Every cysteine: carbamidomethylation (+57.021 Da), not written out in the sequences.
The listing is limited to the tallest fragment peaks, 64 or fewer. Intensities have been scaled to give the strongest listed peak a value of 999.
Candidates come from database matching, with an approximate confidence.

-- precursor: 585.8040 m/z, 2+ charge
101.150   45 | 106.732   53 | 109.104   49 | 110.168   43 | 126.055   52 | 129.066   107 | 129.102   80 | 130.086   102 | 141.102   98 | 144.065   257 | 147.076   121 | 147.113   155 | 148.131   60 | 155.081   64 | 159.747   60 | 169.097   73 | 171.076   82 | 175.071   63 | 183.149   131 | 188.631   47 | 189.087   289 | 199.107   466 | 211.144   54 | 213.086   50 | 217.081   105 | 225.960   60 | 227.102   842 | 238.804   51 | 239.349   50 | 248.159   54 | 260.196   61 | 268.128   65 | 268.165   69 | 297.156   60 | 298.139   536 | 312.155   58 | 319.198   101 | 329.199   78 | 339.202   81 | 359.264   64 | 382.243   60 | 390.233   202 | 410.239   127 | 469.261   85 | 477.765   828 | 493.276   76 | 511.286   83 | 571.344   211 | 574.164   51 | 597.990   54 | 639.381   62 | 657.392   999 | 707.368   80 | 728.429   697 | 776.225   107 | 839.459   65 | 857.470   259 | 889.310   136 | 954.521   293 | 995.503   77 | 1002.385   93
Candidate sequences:
- DTPEAPGIAATK, probability 99%
Formula: C50H83N13O19
Calculated monoisotopic mass: 1169.5928 Da
Error: +0.5 ppm
Matched intensity: 71%
Bond coverage: 8 of 11
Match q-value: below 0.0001
Stretches of unproven order: D1-T2, P6-I8
Interpreted peaks:
* 657.39 = y7+
* 227.10 = int(PE)
* 477.77 = y10++
* 728.43 = y8+
* 298.14 = int(PEA)
* 199.11 = int(TP)
* 954.52 = y10+
* 189.09 = a2+
* 857.47 = y9+
* 390.23 = y4+
* 147.11 = y1+
* 410.24 = int(PGIAA)
* 217.08 = b2+
* 130.09 = y1-NH3+
* 319.20 = y3+
* 141.10 = int(AP-CO)
* 511.29 = int(PGIAAT)
* 339.20 = int(APGI)
* 129.10 = y1-H2O+
* 329.20 = y7++
* 169.10 = int(AP)
* 268.17 = int(PGI)
* 839.46 = y9-H2O+
* 155.08 = int(PG)
* 639.38 = y7-H2O+
* 248.16 = y2+

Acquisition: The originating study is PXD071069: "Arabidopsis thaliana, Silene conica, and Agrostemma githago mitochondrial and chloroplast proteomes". Conditions of this sample: organism: Arabidopsis thaliana; strain: Col-0; material: purified chloroplasts from rosette leaves; time: about 9 weeks after sowing; medium: potting mix, short day (10 h light); extract: PreOmics iST lysis, S-trap tryptic digest. Digestion: trypsin. MS2 spectra: HCD, acquired on Q Exactive HF.